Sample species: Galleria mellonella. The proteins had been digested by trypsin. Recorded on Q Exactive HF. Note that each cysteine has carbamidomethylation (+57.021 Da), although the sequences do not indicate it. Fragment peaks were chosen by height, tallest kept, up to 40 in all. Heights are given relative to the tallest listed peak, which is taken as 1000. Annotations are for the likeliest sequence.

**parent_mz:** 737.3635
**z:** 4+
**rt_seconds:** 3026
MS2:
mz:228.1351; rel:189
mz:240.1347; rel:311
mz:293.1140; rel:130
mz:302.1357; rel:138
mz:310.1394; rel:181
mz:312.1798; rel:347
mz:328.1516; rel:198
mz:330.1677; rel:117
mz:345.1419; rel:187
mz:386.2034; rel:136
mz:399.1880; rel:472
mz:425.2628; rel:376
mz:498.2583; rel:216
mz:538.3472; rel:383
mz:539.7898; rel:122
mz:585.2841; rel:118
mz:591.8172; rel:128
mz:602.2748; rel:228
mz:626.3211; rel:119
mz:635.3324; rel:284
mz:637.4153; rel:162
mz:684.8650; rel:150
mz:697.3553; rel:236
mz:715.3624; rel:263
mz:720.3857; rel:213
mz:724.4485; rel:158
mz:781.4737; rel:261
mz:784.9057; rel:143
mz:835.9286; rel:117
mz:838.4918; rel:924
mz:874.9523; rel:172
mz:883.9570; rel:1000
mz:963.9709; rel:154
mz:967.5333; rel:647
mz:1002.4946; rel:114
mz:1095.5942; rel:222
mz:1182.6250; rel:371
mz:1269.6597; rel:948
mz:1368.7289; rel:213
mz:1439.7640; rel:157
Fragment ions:
312.1798 y(2)
425.2628 y(3)
538.3472 y(4)
637.4153 y(5)
724.4485 y(6)
781.4737 y(7)
838.4918 y(8)
967.5333 y(9)
1095.5942 y(10)
1182.6250 y(11)
591.8172 y(11)^2
1269.6597 y(12)
635.3324 y(12)^2
1368.7289 y(13)
684.8650 y(13)^2
1439.7640 y(14)
720.3857 y(14)^2
784.9057 y(15)^2
883.9570 y(17)^2
963.9709 y(18)^2
386.2034 b(4)
602.2748 b(6)
715.3624 b(7)
539.7898 y(10)-17^2
626.3211 y(12)-18^2
874.9523 y(17)-18^2
240.1347 b(3)-18
697.3553 b(7)-18
1002.4946 b(10)-18
228.1351 int. VQ
302.1357 int. TEA
310.1394 int. PTE-18
328.1516 int. PTE
330.1677 int. TDI
345.1419 int. QTD
399.1880 int. PTEA
498.2583 int. PTEAV
Possible peptides: {"ASVQTDIFGTCPTEAVSSQEGGSVLLHR": "99%"}
Calculated monoisotopic mass: 2945.4189 Da
Mass error: +2.0 ppm
Bond coverage: 19 of 27
Source protein: Apolipophorin isoform X1 (LOC113521068, A0A6J1X726)
Residues: 153-180
Precursor neutral mass: 2945.425 Da
Order taken from the database: A1-Q4, T5-D6, F8-T10, P12-T13, H27-R28